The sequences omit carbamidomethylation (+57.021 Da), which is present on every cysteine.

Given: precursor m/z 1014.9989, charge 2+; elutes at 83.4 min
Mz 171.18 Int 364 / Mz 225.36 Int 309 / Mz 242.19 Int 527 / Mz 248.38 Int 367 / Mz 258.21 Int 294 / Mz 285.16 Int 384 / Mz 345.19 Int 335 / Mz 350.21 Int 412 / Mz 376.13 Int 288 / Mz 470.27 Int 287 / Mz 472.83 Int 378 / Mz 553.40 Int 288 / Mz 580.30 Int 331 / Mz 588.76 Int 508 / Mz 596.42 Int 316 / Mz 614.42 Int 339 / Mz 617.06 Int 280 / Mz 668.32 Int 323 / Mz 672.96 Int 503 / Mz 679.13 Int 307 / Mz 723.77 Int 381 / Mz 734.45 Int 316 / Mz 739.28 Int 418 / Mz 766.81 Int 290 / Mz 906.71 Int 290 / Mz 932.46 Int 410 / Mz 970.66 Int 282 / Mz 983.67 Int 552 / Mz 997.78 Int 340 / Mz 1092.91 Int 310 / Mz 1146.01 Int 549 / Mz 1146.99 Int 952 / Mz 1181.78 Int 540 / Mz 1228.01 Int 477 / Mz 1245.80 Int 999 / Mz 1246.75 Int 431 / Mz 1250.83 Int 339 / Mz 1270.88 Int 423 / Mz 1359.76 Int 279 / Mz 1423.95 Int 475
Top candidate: AVAVDDNVPQDVLM[Oxidation]DAVNK (confidence 0.60)
Neutral mass: 2027.983 Da
Fragment assignments:
Mz 171.18 Int 364 b2 / Mz 225.36 Int 309 ? / Mz 242.19 Int 527 b3 / Mz 248.38 Int 367 ? / Mz 258.21 Int 294 ? / Mz 285.16 Int 384 ? / Mz 345.19 Int 335 ? / Mz 350.21 Int 412 ? / Mz 376.13 Int 288 ? / Mz 470.27 Int 287 ? / Mz 472.83 Int 378 ? / Mz 553.40 Int 288 b6-H2O / Mz 580.30 Int 331 ? / Mz 588.76 Int 508 ? / Mz 596.42 Int 316 ? / Mz 614.42 Int 339 ? / Mz 617.06 Int 280 ? / Mz 668.32 Int 323 b7-NH3 / Mz 672.96 Int 503 y12++ / Mz 679.13 Int 307 ? / Mz 723.77 Int 381 ? / Mz 734.45 Int 316 ? / Mz 739.28 Int 418 ? / Mz 766.81 Int 290 ? / Mz 906.71 Int 290 ? / Mz 932.46 Int 410 ? / Mz 970.66 Int 282 y18-H2O++ / Mz 983.67 Int 552 ? / Mz 997.78 Int 340 ? / Mz 1092.91 Int 310 ? / Mz 1146.01 Int 549 ? / Mz 1146.99 Int 952 ? / Mz 1181.78 Int 540 ? / Mz 1228.01 Int 477 ? / Mz 1245.80 Int 999 y11 / Mz 1246.75 Int 431 y11 M+1 / Mz 1250.83 Int 339 ? / Mz 1270.88 Int 423 ? / Mz 1359.76 Int 279 ? / Mz 1423.95 Int 475 ?

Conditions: Cleaved with trypsin. Acquired with HCD fragmentation. Fragment m/z values are accurate only to about 0.5.